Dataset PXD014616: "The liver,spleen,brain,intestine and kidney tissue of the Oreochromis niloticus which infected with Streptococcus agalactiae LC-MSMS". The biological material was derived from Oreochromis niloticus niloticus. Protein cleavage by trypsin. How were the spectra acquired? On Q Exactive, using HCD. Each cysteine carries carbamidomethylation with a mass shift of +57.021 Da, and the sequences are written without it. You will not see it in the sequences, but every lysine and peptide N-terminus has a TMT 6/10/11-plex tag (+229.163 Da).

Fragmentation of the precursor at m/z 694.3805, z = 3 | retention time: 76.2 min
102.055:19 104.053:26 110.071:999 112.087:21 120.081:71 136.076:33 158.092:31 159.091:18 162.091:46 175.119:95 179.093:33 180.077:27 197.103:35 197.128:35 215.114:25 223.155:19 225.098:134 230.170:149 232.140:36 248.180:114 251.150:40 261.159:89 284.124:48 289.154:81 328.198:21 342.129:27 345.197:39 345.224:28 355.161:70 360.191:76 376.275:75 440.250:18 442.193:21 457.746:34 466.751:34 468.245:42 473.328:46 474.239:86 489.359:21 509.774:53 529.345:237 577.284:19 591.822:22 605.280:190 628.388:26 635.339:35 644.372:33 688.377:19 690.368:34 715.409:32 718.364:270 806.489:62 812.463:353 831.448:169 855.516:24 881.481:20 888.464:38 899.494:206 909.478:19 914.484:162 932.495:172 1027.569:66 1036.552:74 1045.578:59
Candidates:
* DEMLLTLHSPADAIIGR, probability 99%
Modified residues: only the fixed ones
Elemental formula: C88[13C]4H154N23[15N]O28S
Theoretical neutral mass: 2080.1190 Da
Explained intensity: 80%
Bond coverage: 15 of 16
Precursor neutral mass: 2080.120 Da
Termini: one end was not made by the enzyme
Order taken from the database: A13-I14
Marked peaks: 175.119 [y1 +R] | 232.140 [y2 +G] | 345.224 [y3 +I] | 529.345 [y5 +AI] | 644.372 [y6 +D] | 715.409 [y7 +A] | 812.463 [y8 +P] | 899.494 [y9 +S] | 1036.552 [y10 +H] | 345.197 [b1 +D] | 474.239 [b2 +E] | 605.280 [b3 +M] | 718.364 [b4 +L] | 831.448 [b5 +L] | 932.495 [b6 +T] | 1045.578 [b7 +L] | 591.822 [b8++ +H] | 635.339 [b9++ +S] | 158.092 [y1-NH3] | 215.114 [y2-NH3] | 328.198 [y3-NH3] | 881.481 [y9-H2O] | 509.774 [y10-H2O++] | 914.484 [b6-H2O] | 1027.569 [b7-H2O] | 577.284 [a3] | 690.368 [a4] | 688.377 [prec-H2O+++] | 197.103 [internal HS-CO] | 223.155 [internal LH-CO] | 225.098 [internal HS] | 251.150 [internal LH] | 284.124 [internal PAD] | 355.161 [internal PADA] | 468.245 [internal PADAI] | 102.055 [E immonium] | 104.053 [M immonium] | 110.071 [H immonium] | 112.087 [R-NH3 immonium] | 230.170 [cleaved tag]